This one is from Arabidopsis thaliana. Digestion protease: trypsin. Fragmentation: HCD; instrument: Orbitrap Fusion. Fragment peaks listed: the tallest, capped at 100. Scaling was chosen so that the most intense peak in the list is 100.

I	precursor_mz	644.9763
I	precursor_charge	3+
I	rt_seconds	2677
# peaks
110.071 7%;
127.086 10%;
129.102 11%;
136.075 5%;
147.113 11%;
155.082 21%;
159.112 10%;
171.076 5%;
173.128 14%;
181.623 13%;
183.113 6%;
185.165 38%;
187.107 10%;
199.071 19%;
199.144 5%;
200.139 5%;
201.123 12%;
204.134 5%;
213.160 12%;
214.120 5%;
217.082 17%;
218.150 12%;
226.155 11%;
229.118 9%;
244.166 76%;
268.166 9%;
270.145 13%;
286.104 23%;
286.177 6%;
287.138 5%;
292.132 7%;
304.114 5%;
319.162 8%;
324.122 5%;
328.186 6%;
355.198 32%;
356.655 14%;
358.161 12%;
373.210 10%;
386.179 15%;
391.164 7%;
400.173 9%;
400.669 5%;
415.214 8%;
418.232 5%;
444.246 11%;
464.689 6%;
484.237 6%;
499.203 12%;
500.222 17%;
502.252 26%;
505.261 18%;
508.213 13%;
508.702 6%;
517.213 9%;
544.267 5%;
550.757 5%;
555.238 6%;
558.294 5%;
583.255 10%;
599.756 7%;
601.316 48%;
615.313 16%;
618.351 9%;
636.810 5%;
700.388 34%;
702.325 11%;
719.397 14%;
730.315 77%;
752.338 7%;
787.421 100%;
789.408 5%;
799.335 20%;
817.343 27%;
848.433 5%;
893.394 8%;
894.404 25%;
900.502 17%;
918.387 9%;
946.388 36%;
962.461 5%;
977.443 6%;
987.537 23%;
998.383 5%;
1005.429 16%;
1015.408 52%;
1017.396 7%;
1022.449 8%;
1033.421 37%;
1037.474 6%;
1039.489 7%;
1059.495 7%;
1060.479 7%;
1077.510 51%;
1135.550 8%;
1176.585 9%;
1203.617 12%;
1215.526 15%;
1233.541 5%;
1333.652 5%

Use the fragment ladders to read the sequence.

The precursor appears at m/z 644.9763 with charge 3+; its neutral mass is 1931.907 Da.

Here is the y series, read from the C-terminus and starting from water plus a proton (19.018):
y1 147.113: +128.095 = K
y2 244.166: +97.053 = P
y3 373.210: +129.044 = E
y4 502.252: +129.042 = E
y5 601.316: +99.064 = V
y6 700.388: +99.072 = V
y7 787.421: +87.033 = S
y8 900.502: +113.081 = L/I
y9 987.537: +87.035 = S
y11 1203.617: +216.080 = perhaps C + L/I, or D + T, or E + S (order unknown)
Delta mass, final y ion to intact peptide (MH+): 729.30 = a gap that this step does not resolve

Beginning at a proton (1.007), read the b ions from the N-terminus:
b 386.179: +385.172 = a gap that this step does not resolve
b 500.222: +114.043 = N
b 730.315: +230.093 = perhaps E + T, or M + V (order unknown)
b 817.343: +87.028 = S
b 946.388: +129.045 = E
b 1033.421: +87.033 = S
b 1233.541: +200.120 = perhaps L/I + S, or T + V (order unknown)

So far the sequence reads (385.172 Da)N(230.093 Da)SESLSVVEEPK, with masses in place of the unread parts. L is written for L/I.

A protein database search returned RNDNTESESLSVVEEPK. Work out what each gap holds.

RND weighs 385.171, for the gap of 385.172.
TE weighs 230.090, for the gap of 230.093.
The peptide's calculated mass is 1931.907 Da.

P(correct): 99%
Fragment ions:
129.102 y1-H2O
147.113 y1
173.128 int. SL-CO
183.113 int. SL-H2O
187.107 y3²⁺
199.071 int. ES-H2O
199.144 int. VV
201.123 int. SL
217.082 int. ES
226.155 y2-H2O
229.118 int. VE
244.166 y2
268.166 int. SVV-H2O
286.104 int. SES-H2O
286.177 int. SVV
292.132 b5-H2O²⁺
304.114 int. SES
328.186 int. VVE
355.198 y3-H2O
356.655 b6-H2O²⁺
358.161 int. VEE
373.210 y3
386.179 b3
400.173 b7-H2O²⁺
464.689 b8-H2O²⁺
484.237 y4-H2O
500.222 b4
502.252 y4
508.213 b9-H2O²⁺
508.702 b9-NH3²⁺
517.213 b9²⁺
583.255 b5-H2O
601.316 y5
700.388 y6
730.315 b6
787.421 y7
799.335 b7-H2O
817.343 b7
900.502 y8
918.387 a8
946.388 b8
987.537 y9
1005.429 a9
1015.408 b9-H2O
1033.421 b9
1203.617 y11
1215.526 b11-H2O
1233.541 b11